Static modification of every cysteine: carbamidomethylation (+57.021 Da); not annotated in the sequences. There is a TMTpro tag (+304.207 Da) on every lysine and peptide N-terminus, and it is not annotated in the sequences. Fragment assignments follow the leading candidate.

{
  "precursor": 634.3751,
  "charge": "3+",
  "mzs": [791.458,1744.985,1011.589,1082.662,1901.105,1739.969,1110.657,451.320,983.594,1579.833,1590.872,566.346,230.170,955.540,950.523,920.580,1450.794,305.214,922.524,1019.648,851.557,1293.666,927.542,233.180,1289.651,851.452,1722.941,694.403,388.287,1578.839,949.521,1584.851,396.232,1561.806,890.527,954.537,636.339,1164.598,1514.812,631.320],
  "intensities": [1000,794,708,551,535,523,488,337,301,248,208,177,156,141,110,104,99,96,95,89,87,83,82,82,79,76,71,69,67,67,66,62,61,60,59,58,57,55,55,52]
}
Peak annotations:
y1 +K: 451.320
y2 +D: 566.346
y3 +Q: 694.403
y4 +P: 791.458
y4²⁺: 396.232
y5 +V: 890.527
y7 +NC: 1164.598
b2 +KN: 851.557
b3 +C: 1011.589
b4 +V: 1110.657
b7 +PQD: 1450.794
a3: 983.594
a4: 1082.662
parent: 1901.105
whole tag: 305.214
Match: KNCVPQDK
Confidence: 99%
Other possibilities: none found
Theoretical neutral mass: 1900.1022 Da
Mass error: +0.7 ppm
Explained intensity: 57%
Backbone bonds with an ion: 7 of 7
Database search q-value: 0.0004
Protein: Sperm acrosome membrane-associated protein 4-like (LOC103054673, A0A9F2R4M6)
Protein's organism: Python bivittatus

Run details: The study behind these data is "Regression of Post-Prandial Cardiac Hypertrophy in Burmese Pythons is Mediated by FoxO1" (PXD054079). organism=Python bivittatus. Sample conditions: material: heart ventricle tissue; mixed: pooled feeding timepoints (TMT multiplex). Protein digestion was performed with trypsin. The experiment used Q Exactive HF-X as its mass spectrometer. Multiply charged fragments may be listed at their singly charged m/z, since the data were charge-deconvoluted.